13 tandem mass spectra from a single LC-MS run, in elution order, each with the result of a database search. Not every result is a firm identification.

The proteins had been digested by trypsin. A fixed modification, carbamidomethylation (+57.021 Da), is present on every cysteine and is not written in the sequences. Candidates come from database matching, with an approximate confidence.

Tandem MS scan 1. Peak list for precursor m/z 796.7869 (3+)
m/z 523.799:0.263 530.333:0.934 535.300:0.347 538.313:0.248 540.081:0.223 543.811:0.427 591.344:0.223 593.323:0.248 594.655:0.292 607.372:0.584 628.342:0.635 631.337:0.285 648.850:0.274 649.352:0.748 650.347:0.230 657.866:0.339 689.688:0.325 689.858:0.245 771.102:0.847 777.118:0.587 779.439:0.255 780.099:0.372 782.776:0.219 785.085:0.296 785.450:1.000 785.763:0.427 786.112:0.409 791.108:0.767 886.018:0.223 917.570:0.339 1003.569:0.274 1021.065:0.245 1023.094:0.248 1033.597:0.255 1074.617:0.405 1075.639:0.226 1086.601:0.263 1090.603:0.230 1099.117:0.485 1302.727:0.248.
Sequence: LLSHRPVRDIDRERDLLER [weak, 60%]
Observed mass: 2387.339 Da
Labelled peaks:
m/z 523.799:0.263 [unassigned] 530.333:0.934 [y4] 535.300:0.347 [y8-NH3++] 538.313:0.248 [unassigned] 540.081:0.223 [unassigned] 543.811:0.427 [y8++] 591.344:0.223 [unassigned] 593.323:0.248 [unassigned] 594.655:0.292 [unassigned] 607.372:0.584 [b5] 628.342:0.635 [y5-NH3] 631.337:0.285 [unassigned] 648.850:0.274 [y10-H2O++] 649.352:0.748 [y10-NH3++] 650.347:0.230 [unassigned] 657.866:0.339 [y10++] 689.688:0.325 [unassigned] 689.858:0.245 [unassigned] 771.102:0.847 [unassigned] 777.118:0.587 [unassigned] 779.439:0.255 [unassigned] 780.099:0.372 [unassigned] 782.776:0.219 [unassigned] 785.085:0.296 [unassigned] 785.450:1.000 [b13-H2O++] 785.763:0.427 [unassigned] 786.112:0.409 [unassigned] 791.108:0.767 [p-NH3+++] 886.018:0.223 [unassigned] 917.570:0.339 [unassigned] 1003.569:0.274 [unassigned] 1021.065:0.245 [unassigned] 1023.094:0.248 [unassigned] 1033.597:0.255 [unassigned] 1074.617:0.405 [b9] 1075.639:0.226 [unassigned] 1086.601:0.263 [y8] 1090.603:0.230 [unassigned] 1099.117:0.485 [b18-NH3++] 1302.727:0.248 [b11].

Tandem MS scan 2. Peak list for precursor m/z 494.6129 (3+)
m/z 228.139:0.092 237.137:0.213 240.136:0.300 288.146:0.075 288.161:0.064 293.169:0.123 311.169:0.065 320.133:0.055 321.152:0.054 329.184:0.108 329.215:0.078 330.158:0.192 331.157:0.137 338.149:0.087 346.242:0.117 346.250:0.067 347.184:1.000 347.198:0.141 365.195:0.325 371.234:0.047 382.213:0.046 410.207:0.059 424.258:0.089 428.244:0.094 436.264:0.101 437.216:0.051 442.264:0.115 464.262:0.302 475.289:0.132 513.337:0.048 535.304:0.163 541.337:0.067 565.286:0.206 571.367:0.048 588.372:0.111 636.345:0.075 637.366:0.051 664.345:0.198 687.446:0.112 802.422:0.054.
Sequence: HVQVAEMVIEKAK [very strong, 99%]
Modifications: none
Observed mass: 1480.817 Da
Labelled peaks:
m/z 228.139:0.092 [unassigned] 237.137:0.213 [b2] 240.136:0.300 [unassigned] 288.146:0.075 [unassigned] 288.161:0.064 [unassigned] 293.169:0.123 [unassigned] 311.169:0.065 [unassigned] 320.133:0.055 [unassigned] 321.152:0.054 [unassigned] 329.184:0.108 [EKA internal] 329.215:0.078 [y3-NH3] 330.158:0.192 [unassigned] 331.157:0.137 [unassigned] 338.149:0.087 [unassigned] 346.242:0.117 [y3] 346.250:0.067 [unassigned] 347.184:1.000 [b3-H2O] 347.198:0.141 [unassigned] 365.195:0.325 [b3] 371.234:0.047 [IEK internal] 382.213:0.046 [unassigned] 410.207:0.059 [unassigned] 424.258:0.089 [unassigned] 428.244:0.094 [unassigned] 436.264:0.101 [unassigned] 437.216:0.051 [unassigned] 442.264:0.115 [unassigned] 464.262:0.302 [b4] 475.289:0.132 [y4] 513.337:0.048 [unassigned] 535.304:0.163 [b5] 541.337:0.067 [unassigned] 565.286:0.206 [unassigned] 571.367:0.048 [unassigned] 588.372:0.111 [y5] 636.345:0.075 [a6] 637.366:0.051 [unassigned] 664.345:0.198 [b6] 687.446:0.112 [y6] 802.422:0.054 [unassigned].

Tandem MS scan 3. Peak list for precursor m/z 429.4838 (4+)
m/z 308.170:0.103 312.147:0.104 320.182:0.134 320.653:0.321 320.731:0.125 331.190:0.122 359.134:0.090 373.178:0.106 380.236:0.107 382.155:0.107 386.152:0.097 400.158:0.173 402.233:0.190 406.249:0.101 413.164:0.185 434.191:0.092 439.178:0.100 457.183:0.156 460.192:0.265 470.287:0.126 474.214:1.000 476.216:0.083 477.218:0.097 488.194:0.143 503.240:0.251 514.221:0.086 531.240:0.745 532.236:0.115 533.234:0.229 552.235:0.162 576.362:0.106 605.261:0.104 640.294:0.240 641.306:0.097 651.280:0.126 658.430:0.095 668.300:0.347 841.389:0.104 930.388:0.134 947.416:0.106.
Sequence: ARMDGHFDKVLKQAV [strong, 85%]
Modifications: none
Observed mass: 1713.906 Da
Labelled peaks:
m/z 308.170:0.103 [unassigned] 312.147:0.104 [unassigned] 320.182:0.134 [unassigned] 320.653:0.321 [unassigned] 320.731:0.125 [unassigned] 331.190:0.122 [a3] 359.134:0.090 [unassigned] 373.178:0.106 [unassigned] 380.236:0.107 [unassigned] 382.155:0.107 [unassigned] 386.152:0.097 [unassigned] 400.158:0.173 [unassigned] 402.233:0.190 [unassigned] 406.249:0.101 [unassigned] 413.164:0.185 [unassigned] 434.191:0.092 [unassigned] 439.178:0.100 [unassigned] 457.183:0.156 [b4-NH3] 460.192:0.265 [unassigned] 470.287:0.126 [unassigned] 474.214:1.000 [b4] 476.216:0.083 [unassigned] 477.218:0.097 [unassigned] 488.194:0.143 [unassigned] 503.240:0.251 [a5] 514.221:0.086 [unassigned] 531.240:0.745 [b5] 532.236:0.115 [unassigned] 533.234:0.229 [unassigned] 552.235:0.162 [unassigned] 576.362:0.106 [unassigned] 605.261:0.104 [unassigned] 640.294:0.240 [a6] 641.306:0.097 [unassigned] 651.280:0.126 [unassigned] 658.430:0.095 [unassigned] 668.300:0.347 [b6] 841.389:0.104 [unassigned] 930.388:0.134 [b8] 947.416:0.106 [unassigned].

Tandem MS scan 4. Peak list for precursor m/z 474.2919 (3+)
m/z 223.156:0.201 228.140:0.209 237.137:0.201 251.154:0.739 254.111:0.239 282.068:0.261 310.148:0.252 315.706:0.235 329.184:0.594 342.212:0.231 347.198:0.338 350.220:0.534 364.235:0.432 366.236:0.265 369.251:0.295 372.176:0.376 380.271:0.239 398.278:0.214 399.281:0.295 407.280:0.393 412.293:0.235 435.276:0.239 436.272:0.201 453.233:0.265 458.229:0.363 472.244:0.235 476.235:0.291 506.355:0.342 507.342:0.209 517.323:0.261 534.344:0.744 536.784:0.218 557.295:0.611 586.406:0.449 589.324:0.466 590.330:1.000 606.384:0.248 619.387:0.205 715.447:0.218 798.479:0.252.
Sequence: ALLHVAKVIEEAK [strong, 90%]
Modifications: none
Observed mass: 1419.854 Da
Labelled peaks:
m/z 223.156:0.201 [unassigned] 228.140:0.209 [unassigned] 237.137:0.201 [unassigned] 251.154:0.739 [unassigned] 254.111:0.239 [unassigned] 282.068:0.261 [unassigned] 310.148:0.252 [unassigned] 315.706:0.235 [unassigned] 329.184:0.594 [y3-H2O] 342.212:0.231 [unassigned] 347.198:0.338 [y3] 350.220:0.534 [LHV internal] 364.235:0.432 [LLH internal] 366.236:0.265 [unassigned] 369.251:0.295 [unassigned] 372.176:0.376 [unassigned] 380.271:0.239 [unassigned] 398.278:0.214 [VAKV internal] 399.281:0.295 [unassigned] 407.280:0.393 [a4] 412.293:0.235 [AKVI internal] 435.276:0.239 [b4] 436.272:0.201 [HVAK internal] 453.233:0.265 [unassigned] 458.229:0.363 [y4-H2O] 472.244:0.235 [unassigned] 476.235:0.291 [y4] 506.355:0.342 [unassigned] 507.342:0.209 [unassigned] 517.323:0.261 [unassigned] 534.344:0.744 [b5] 536.784:0.218 [unassigned] 557.295:0.611 [unassigned] 586.406:0.449 [unassigned] 589.324:0.466 [y5] 590.330:1.000 [unassigned] 606.384:0.248 [unassigned] 619.387:0.205 [unassigned] 715.447:0.218 [unassigned] 798.479:0.252 [y7-H2O].

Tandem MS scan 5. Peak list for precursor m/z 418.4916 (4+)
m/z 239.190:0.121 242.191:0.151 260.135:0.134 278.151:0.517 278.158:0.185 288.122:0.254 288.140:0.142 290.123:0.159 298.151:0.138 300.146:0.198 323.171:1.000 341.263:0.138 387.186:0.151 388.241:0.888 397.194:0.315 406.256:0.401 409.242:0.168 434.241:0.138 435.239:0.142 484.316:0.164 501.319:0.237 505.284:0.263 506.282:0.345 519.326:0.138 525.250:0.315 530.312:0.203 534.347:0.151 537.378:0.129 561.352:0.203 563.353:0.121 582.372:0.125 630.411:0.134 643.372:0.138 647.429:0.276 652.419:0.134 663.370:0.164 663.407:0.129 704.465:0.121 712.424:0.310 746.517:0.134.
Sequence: MAPPQISAEVLKKMK [strong, 90%]
Modifications: none
Observed mass: 1669.937 Da
Labelled peaks:
m/z 239.190:0.121 [unassigned] 242.191:0.151 [unassigned] 260.135:0.134 [unassigned] 278.151:0.517 [y2] 278.158:0.185 [unassigned] 288.122:0.254 [SAE internal] 288.140:0.142 [unassigned] 290.123:0.159 [unassigned] 298.151:0.138 [unassigned] 300.146:0.198 [unassigned] 323.171:1.000 [PPQ internal] 341.263:0.138 [unassigned] 387.186:0.151 [SAEV internal] 388.241:0.888 [y3-H2O] 397.194:0.315 [b4] 406.256:0.401 [y3] 409.242:0.168 [unassigned] 434.241:0.138 [unassigned] 435.239:0.142 [unassigned] 484.316:0.164 [unassigned] 501.319:0.237 [unassigned] 505.284:0.263 [unassigned] 506.282:0.345 [unassigned] 519.326:0.138 [unassigned] 525.250:0.315 [b5] 530.312:0.203 [unassigned] 534.347:0.151 [y4] 537.378:0.129 [unassigned] 561.352:0.203 [unassigned] 563.353:0.121 [unassigned] 582.372:0.125 [unassigned] 630.411:0.134 [y5-NH3] 643.372:0.138 [unassigned] 647.429:0.276 [y5] 652.419:0.134 [unassigned] 663.370:0.164 [unassigned] 663.407:0.129 [unassigned] 704.465:0.121 [unassigned] 712.424:0.310 [unassigned] 746.517:0.134 [unassigned].

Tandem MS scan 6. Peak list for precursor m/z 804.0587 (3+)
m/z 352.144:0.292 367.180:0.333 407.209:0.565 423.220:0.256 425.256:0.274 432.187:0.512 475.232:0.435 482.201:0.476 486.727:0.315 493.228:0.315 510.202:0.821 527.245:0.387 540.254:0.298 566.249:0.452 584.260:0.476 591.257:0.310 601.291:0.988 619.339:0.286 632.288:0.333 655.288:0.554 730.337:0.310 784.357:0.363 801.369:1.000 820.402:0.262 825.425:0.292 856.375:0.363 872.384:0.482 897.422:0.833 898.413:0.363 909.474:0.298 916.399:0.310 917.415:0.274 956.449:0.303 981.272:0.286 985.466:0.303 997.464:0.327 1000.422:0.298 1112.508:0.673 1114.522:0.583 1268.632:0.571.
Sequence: LEYRGYDSAGLAVVDAEGHMTR [strong, 90%]
Modifications: none
Observed mass: 2409.154 Da
Labelled peaks:
m/z 352.144:0.292 [unassigned] 367.180:0.333 [unassigned] 407.209:0.565 [y3] 423.220:0.256 [unassigned] 425.256:0.274 [unassigned] 432.187:0.512 [unassigned] 475.232:0.435 [unassigned] 482.201:0.476 [unassigned] 486.727:0.315 [unassigned] 493.228:0.315 [unassigned] 510.202:0.821 [unassigned] 527.245:0.387 [y4-NH3] 540.254:0.298 [unassigned] 566.249:0.452 [unassigned] 584.260:0.476 [y5-NH3] 591.257:0.310 [unassigned] 601.291:0.988 [y5] 619.339:0.286 [unassigned] 632.288:0.333 [unassigned] 655.288:0.554 [unassigned] 730.337:0.310 [y6] 784.357:0.363 [unassigned] 801.369:1.000 [y7] 820.402:0.262 [unassigned] 825.425:0.292 [unassigned] 856.375:0.363 [unassigned] 872.384:0.482 [unassigned] 897.422:0.833 [b7] 898.413:0.363 [unassigned] 909.474:0.298 [unassigned] 916.399:0.310 [y8] 917.415:0.274 [unassigned] 956.449:0.303 [unassigned] 981.272:0.286 [unassigned] 985.466:0.303 [unassigned] 997.464:0.327 [y9-H2O] 1000.422:0.298 [unassigned] 1112.508:0.673 [b10] 1114.522:0.583 [unassigned] 1268.632:0.571 [unassigned].

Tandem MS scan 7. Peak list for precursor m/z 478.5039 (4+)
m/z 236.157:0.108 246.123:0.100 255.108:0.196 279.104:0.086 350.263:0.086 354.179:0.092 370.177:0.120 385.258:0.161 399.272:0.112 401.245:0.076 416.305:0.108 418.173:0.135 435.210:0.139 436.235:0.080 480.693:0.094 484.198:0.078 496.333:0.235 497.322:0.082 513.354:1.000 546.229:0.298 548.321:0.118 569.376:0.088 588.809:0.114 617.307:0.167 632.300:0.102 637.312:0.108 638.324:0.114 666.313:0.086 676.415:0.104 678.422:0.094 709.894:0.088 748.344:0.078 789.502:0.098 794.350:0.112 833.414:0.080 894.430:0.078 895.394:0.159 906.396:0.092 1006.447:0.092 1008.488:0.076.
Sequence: AQYDRVMEELYPRLK [strong, 90%]
Modifications: none
Observed mass: 1909.986 Da
Labelled peaks:
m/z 236.157:0.108 [unassigned] 246.123:0.100 [unassigned] 255.108:0.196 [unassigned] 279.104:0.086 [unassigned] 350.263:0.086 [unassigned] 354.179:0.092 [unassigned] 370.177:0.120 [unassigned] 385.258:0.161 [unassigned] 399.272:0.112 [y3-NH3] 401.245:0.076 [unassigned] 416.305:0.108 [y3] 418.173:0.135 [unassigned] 435.210:0.139 [unassigned] 436.235:0.080 [unassigned] 480.693:0.094 [unassigned] 484.198:0.078 [unassigned] 496.333:0.235 [y4-NH3] 497.322:0.082 [unassigned] 513.354:1.000 [y4] 546.229:0.298 [unassigned] 548.321:0.118 [unassigned] 569.376:0.088 [unassigned] 588.809:0.114 [unassigned] 617.307:0.167 [unassigned] 632.300:0.102 [unassigned] 637.312:0.108 [unassigned] 638.324:0.114 [unassigned] 666.313:0.086 [unassigned] 676.415:0.104 [y5] 678.422:0.094 [unassigned] 709.894:0.088 [unassigned] 748.344:0.078 [b12++] 789.502:0.098 [y6] 794.350:0.112 [unassigned] 833.414:0.080 [unassigned] 894.430:0.078 [unassigned] 895.394:0.159 [unassigned] 906.396:0.092 [unassigned] 1006.447:0.092 [unassigned] 1008.488:0.076 [unassigned].

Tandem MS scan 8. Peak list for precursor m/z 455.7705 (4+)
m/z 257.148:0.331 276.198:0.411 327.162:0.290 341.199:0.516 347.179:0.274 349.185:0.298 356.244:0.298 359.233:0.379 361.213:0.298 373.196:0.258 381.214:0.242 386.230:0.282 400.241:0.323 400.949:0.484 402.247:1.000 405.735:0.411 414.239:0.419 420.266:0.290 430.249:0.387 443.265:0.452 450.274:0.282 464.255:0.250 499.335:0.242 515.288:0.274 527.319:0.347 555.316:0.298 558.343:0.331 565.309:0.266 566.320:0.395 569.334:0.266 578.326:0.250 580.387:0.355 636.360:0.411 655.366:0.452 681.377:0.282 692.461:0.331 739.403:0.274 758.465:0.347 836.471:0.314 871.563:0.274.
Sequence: MKVAKDLVVSLAYQVR [strong, 90%]
Modifications: none
Observed mass: 1819.053 Da
Labelled peaks:
m/z 257.148:0.331 [unassigned] 276.198:0.411 [unassigned] 327.162:0.290 [unassigned] 341.199:0.516 [b3-H2O] 347.179:0.274 [unassigned] 349.185:0.298 [unassigned] 356.244:0.298 [unassigned] 359.233:0.379 [unassigned] 361.213:0.298 [unassigned] 373.196:0.258 [unassigned] 381.214:0.242 [unassigned] 386.230:0.282 [unassigned] 400.241:0.323 [unassigned] 400.949:0.484 [unassigned] 402.247:1.000 [y3] 405.735:0.411 [unassigned] 414.239:0.419 [VAKD internal] 420.266:0.290 [unassigned] 430.249:0.387 [b4] 443.265:0.452 [b8++] 450.274:0.282 [unassigned] 464.255:0.250 [unassigned] 499.335:0.242 [unassigned] 515.288:0.274 [unassigned] 527.319:0.347 [unassigned] 555.316:0.298 [unassigned] 558.343:0.331 [b5] 565.309:0.266 [y4] 566.320:0.395 [unassigned] 569.334:0.266 [unassigned] 578.326:0.250 [unassigned] 580.387:0.355 [unassigned] 636.360:0.411 [unassigned] 655.366:0.452 [b6-H2O] 681.377:0.282 [unassigned] 692.461:0.331 [unassigned] 739.403:0.274 [unassigned] 758.465:0.347 [unassigned] 836.471:0.314 [y7] 871.563:0.274 [unassigned].

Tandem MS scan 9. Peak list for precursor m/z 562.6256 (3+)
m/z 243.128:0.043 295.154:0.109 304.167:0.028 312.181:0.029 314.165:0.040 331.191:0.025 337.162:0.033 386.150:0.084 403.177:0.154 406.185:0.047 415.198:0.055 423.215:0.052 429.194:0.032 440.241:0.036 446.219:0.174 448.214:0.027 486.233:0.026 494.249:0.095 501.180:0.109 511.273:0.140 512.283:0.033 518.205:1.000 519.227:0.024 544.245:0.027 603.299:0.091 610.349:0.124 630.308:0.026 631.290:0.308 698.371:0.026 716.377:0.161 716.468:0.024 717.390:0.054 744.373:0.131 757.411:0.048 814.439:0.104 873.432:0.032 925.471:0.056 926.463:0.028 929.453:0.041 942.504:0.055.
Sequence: RMDDLLQGFVAQHR [very strong, 99%]
Modifications: none
Observed mass: 1684.855 Da
Labelled peaks:
m/z 243.128:0.043 [unassigned] 295.154:0.109 [y2-NH3] 304.167:0.028 [GFV internal] 312.181:0.029 [y2] 314.165:0.040 [unassigned] 331.191:0.025 [unassigned] 337.162:0.033 [AQH internal] 386.150:0.084 [b3-NH3] 403.177:0.154 [b3] 406.185:0.047 [unassigned] 415.198:0.055 [unassigned] 423.215:0.052 [y3-NH3] 429.194:0.032 [unassigned] 440.241:0.036 [y3] 446.219:0.174 [unassigned] 448.214:0.027 [unassigned] 486.233:0.026 [unassigned] 494.249:0.095 [y4-NH3] 501.180:0.109 [b4-NH3] 511.273:0.140 [y4] 512.283:0.033 [unassigned] 518.205:1.000 [b4] 519.227:0.024 [unassigned] 544.245:0.027 [unassigned] 603.299:0.091 [a5] 610.349:0.124 [y5] 630.308:0.026 [unassigned] 631.290:0.308 [b5] 698.371:0.026 [unassigned] 716.377:0.161 [a6] 716.468:0.024 [unassigned] 717.390:0.054 [unassigned] 744.373:0.131 [b6] 757.411:0.048 [y6] 814.439:0.104 [y7] 873.432:0.032 [unassigned] 925.471:0.056 [y8-NH3] 926.463:0.028 [unassigned] 929.453:0.041 [b8] 942.504:0.055 [y8].

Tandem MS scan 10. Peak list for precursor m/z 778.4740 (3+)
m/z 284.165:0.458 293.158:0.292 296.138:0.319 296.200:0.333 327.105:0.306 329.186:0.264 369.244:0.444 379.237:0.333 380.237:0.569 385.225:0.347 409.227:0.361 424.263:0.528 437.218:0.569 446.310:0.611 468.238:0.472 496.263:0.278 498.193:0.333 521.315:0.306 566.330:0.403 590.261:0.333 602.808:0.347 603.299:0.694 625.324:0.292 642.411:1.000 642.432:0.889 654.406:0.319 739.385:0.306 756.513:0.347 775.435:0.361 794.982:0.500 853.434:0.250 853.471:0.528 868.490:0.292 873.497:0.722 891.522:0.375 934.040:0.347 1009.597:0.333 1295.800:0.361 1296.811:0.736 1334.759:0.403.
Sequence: LLQLSQGQAVKGNQLLPVSLVK [weak, 60%]
Observed mass: 2332.400 Da
Labelled peaks:
m/z 284.165:0.458 [unassigned] 293.158:0.292 [unassigned] 296.138:0.319 [unassigned] 296.200:0.333 [unassigned] 327.105:0.306 [unassigned] 329.186:0.264 [unassigned] 369.244:0.444 [y7-H2O++] 379.237:0.333 [unassigned] 380.237:0.569 [unassigned] 385.225:0.347 [unassigned] 409.227:0.361 [unassigned] 424.263:0.528 [unassigned] 437.218:0.569 [unassigned] 446.310:0.611 [unassigned] 468.238:0.472 [unassigned] 496.263:0.278 [unassigned] 498.193:0.333 [unassigned] 521.315:0.306 [unassigned] 566.330:0.403 [unassigned] 590.261:0.333 [unassigned] 602.808:0.347 [unassigned] 603.299:0.694 [unassigned] 625.324:0.292 [unassigned] 642.411:1.000 [y6] 642.432:0.889 [unassigned] 654.406:0.319 [unassigned] 739.385:0.306 [unassigned] 756.513:0.347 [unassigned] 775.435:0.361 [unassigned] 794.982:0.500 [unassigned] 853.434:0.250 [unassigned] 853.471:0.528 [unassigned] 868.490:0.292 [b8] 873.497:0.722 [unassigned] 891.522:0.375 [unassigned] 934.040:0.347 [unassigned] 1009.597:0.333 [unassigned] 1295.800:0.361 [y12] 1296.811:0.736 [unassigned] 1334.759:0.403 [unassigned].

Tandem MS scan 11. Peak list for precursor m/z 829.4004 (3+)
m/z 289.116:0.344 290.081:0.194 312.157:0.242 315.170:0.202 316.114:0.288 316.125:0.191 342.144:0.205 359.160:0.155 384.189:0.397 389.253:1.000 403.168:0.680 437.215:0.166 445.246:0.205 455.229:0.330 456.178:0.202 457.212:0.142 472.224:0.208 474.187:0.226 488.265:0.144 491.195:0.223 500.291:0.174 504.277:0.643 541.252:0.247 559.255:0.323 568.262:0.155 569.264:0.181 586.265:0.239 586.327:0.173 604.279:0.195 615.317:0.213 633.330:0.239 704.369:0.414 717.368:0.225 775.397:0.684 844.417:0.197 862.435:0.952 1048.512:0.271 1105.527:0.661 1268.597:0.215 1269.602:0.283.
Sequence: MASNSLLECLVYGWSAAEDITR [very strong, 99%]
Modifications: only the fixed ones
Observed mass: 2485.179 Da
Labelled peaks:
m/z 289.116:0.344 [SNS internal] 290.081:0.194 [EC internal] 312.157:0.242 [unassigned] 315.170:0.202 [NSL internal] 316.114:0.288 [AED internal] 316.125:0.191 [unassigned] 342.144:0.205 [unassigned] 359.160:0.155 [SAAE internal] 384.189:0.397 [unassigned] 389.253:1.000 [y3] 403.168:0.680 [LEC internal] 437.215:0.166 [unassigned] 445.246:0.205 [unassigned] 455.229:0.330 [unassigned] 456.178:0.202 [unassigned] 457.212:0.142 [unassigned] 472.224:0.208 [unassigned] 474.187:0.226 [unassigned] 488.265:0.144 [unassigned] 491.195:0.223 [b5] 500.291:0.174 [unassigned] 504.277:0.643 [y4] 541.252:0.247 [unassigned] 559.255:0.323 [unassigned] 568.262:0.155 [unassigned] 569.264:0.181 [unassigned] 586.265:0.239 [b6-H2O] 586.327:0.173 [unassigned] 604.279:0.195 [b6] 615.317:0.213 [y5-H2O] 633.330:0.239 [y5] 704.369:0.414 [y6] 717.368:0.225 [b7] 775.397:0.684 [y7] 844.417:0.197 [y8-H2O] 862.435:0.952 [y8] 1048.512:0.271 [y9] 1105.527:0.661 [y10] 1268.597:0.215 [y11] 1269.602:0.283 [y11 13C].

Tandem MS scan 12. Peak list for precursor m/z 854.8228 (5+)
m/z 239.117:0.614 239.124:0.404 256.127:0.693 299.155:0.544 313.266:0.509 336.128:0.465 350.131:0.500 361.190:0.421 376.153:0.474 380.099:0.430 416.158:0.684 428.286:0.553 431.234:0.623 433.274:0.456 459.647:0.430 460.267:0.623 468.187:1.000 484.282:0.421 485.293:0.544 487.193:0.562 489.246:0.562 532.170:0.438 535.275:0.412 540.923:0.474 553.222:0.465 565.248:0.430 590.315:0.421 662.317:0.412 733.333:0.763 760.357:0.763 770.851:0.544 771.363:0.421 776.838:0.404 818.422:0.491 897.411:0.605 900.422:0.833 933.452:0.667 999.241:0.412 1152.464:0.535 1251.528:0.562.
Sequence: MKTVVFAYHDMGCLGIEALLAAGYEISAIFTHTDNPGEK [weak, 60%]
Observed mass: 4269.078 Da
Labelled peaks:
m/z 239.117:0.614 [unassigned] 239.124:0.404 [unassigned] 256.127:0.693 [unassigned] 299.155:0.544 [unassigned] 313.266:0.509 [unassigned] 336.128:0.465 [unassigned] 350.131:0.500 [unassigned] 361.190:0.421 [b3] 376.153:0.474 [unassigned] 380.099:0.430 [unassigned] 416.158:0.684 [unassigned] 428.286:0.553 [unassigned] 431.234:0.623 [unassigned] 433.274:0.456 [unassigned] 459.647:0.430 [unassigned] 460.267:0.623 [b4] 468.187:1.000 [unassigned] 484.282:0.421 [unassigned] 485.293:0.544 [unassigned] 487.193:0.562 [unassigned] 489.246:0.562 [unassigned] 532.170:0.438 [unassigned] 535.275:0.412 [unassigned] 540.923:0.474 [unassigned] 553.222:0.465 [unassigned] 565.248:0.430 [unassigned] 590.315:0.421 [unassigned] 662.317:0.412 [b11++] 733.333:0.763 [unassigned] 760.357:0.763 [y7] 770.851:0.544 [b13++] 771.363:0.421 [unassigned] 776.838:0.404 [unassigned] 818.422:0.491 [unassigned] 897.411:0.605 [y8] 900.422:0.833 [unassigned] 933.452:0.667 [unassigned] 999.241:0.412 [unassigned] 1152.464:0.535 [unassigned] 1251.528:0.562 [unassigned].

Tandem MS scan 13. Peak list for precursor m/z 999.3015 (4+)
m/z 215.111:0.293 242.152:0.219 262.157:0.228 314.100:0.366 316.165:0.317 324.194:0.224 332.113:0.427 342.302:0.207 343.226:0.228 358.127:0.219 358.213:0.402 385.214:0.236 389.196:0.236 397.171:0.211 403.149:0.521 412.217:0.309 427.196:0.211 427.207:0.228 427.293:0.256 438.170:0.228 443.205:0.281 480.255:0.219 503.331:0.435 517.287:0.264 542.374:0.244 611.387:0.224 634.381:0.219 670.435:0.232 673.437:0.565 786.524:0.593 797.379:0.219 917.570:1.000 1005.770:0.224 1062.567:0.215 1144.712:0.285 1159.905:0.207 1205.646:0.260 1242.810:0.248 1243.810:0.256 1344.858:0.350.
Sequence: ESDLALMTNAGTEIGVASTKAFTTQLTVLLMLVAKLSR [weak, 60%]
Observed mass: 3993.177 Da
Labelled peaks:
m/z 215.111:0.293 [unassigned] 242.152:0.219 [unassigned] 262.157:0.228 [y2] 314.100:0.366 [b3-H2O] 316.165:0.317 [unassigned] 324.194:0.224 [unassigned] 332.113:0.427 [b3] 342.302:0.207 [unassigned] 343.226:0.228 [unassigned] 358.127:0.219 [unassigned] 358.213:0.402 [y3-NH3] 385.214:0.236 [unassigned] 389.196:0.236 [unassigned] 397.171:0.211 [unassigned] 403.149:0.521 [unassigned] 412.217:0.309 [unassigned] 427.196:0.211 [unassigned] 427.207:0.228 [unassigned] 427.293:0.256 [LTVL internal] 438.170:0.228 [unassigned] 443.205:0.281 [unassigned] 480.255:0.219 [unassigned] 503.331:0.435 [y4] 517.287:0.264 [unassigned] 542.374:0.244 [unassigned] 611.387:0.224 [unassigned] 634.381:0.219 [unassigned] 670.435:0.232 [unassigned] 673.437:0.565 [y6] 786.524:0.593 [y7] 797.379:0.219 [unassigned] 917.570:1.000 [y8] 1005.770:0.224 [unassigned] 1062.567:0.215 [unassigned] 1144.712:0.285 [unassigned] 1159.905:0.207 [unassigned] 1205.646:0.260 [unassigned] 1242.810:0.248 [y11] 1243.810:0.256 [y11 13C] 1344.858:0.350 [unassigned].